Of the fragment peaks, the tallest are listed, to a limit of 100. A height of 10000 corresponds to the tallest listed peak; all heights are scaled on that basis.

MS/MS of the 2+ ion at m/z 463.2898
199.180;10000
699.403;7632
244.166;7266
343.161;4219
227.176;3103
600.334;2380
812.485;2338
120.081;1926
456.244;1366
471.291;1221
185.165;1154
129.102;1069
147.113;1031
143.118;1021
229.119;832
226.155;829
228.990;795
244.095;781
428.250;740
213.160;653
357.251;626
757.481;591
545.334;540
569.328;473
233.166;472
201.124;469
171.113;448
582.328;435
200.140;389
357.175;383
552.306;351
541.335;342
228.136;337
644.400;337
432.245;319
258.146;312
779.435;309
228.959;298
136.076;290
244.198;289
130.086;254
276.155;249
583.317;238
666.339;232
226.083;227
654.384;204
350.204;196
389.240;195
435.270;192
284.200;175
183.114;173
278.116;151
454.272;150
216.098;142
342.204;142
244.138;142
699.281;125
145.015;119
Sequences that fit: none found

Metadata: Sample conditions: organism: Metallosphaera javensis; material: whole cells; treatment: none (host monoculture). Enzyme used for proteolysis: trypsin. Data were collected with HCD fragmentation on Orbitrap Exploris 480.